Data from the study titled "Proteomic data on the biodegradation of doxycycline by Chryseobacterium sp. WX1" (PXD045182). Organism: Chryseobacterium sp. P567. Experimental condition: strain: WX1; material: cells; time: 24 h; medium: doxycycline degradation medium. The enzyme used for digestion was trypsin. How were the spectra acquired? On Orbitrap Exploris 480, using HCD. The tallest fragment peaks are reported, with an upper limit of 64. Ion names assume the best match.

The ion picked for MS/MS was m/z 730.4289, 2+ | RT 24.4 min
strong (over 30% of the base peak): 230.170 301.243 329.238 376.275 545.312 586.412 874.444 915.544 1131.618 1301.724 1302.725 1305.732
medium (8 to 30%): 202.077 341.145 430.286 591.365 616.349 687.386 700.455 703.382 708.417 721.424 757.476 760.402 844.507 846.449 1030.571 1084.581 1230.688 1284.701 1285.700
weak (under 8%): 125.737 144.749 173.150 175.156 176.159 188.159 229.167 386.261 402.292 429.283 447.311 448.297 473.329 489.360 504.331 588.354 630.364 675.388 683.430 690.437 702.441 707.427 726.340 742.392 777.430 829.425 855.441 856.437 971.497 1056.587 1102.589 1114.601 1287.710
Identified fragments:
  230.17 whole tag
  301.24 a1
  329.24 b1
  376.28 y1
  402.29 a2
  430.29 b2
  489.36 y2
  545.31 b3
  586.41 y3
  588.35 a4
  616.35 b4
  675.39 a5
  683.43 y4-NH3
  700.46 y4
  703.38 b5
  721.42 parent-H2O++
  742.39 b6-H2O
  757.48 y5
  760.40 b6
  844.51 y6
  846.45 a7
  856.44 b7-H2O
  874.44 b7
  915.54 y7
  971.50 b8
  1030.57 y8
  1056.59 a9
  1084.58 b9
  1114.60 y9-NH3
  1131.62 y9
Peptide call: (tmt)-VTDASGNPLK(tmt) (prob. 99%)
Formula: C58[13C]8H112N14[15N]2O20
Theoretical neutral mass: 1458.8448 Da
Matched intensity: 74%
Cleavages seen: 9 of 9
Observed mass: 1458.843 Da
Stretches of unproven order: none